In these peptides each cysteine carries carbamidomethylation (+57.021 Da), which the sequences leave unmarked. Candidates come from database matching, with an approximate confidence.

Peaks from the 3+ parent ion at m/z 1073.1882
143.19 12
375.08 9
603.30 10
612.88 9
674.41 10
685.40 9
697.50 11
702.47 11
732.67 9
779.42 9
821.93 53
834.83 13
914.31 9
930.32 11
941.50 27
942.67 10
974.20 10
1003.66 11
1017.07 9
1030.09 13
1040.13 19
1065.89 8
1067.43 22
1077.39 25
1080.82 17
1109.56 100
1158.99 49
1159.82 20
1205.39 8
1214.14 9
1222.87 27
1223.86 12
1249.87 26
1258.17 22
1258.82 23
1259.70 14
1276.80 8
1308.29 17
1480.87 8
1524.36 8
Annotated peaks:
* 1109.56 = y21^2
* 1158.99 = y22^2
* 1222.87 = y23^2
* 1258.82 = y24^2
* 1067.43 = prec-H2O^3
* 1080.82 = y20^2
* 1308.29 = y25^2
* 143.19 = a2
* 702.47 = b7
* 930.32 = y17^2
* 974.20 = y18^2
* 674.41 = a7
* 603.30 = b6
* 1214.14 = y23-H2O^2
* 1480.87 = y28^2
* 1524.36 = y29^2
First choice: VASSEEVAQVGTISAN[Deamidated]GDKEIGEMIAHAM[Oxidation]QK - more likely than not, 70% or VASSEEVAQVGTISANGDKEIGEM[Oxidation]IAHAMQ[Deamidated]K - less likely, 5% or other - less likely, 25%
Precursor neutral mass: 3216.543 Da

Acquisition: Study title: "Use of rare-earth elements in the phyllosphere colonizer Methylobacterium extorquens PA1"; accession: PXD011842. Source organism: Methylorubrum extorquens PA1. Sample details: strain: PA1; material: bacterial cells. For digestion, trypsin was used. Instrument = Orbitrap Fusion; fragmentation = HCD. Fragment tolerance: 0.5 m/z.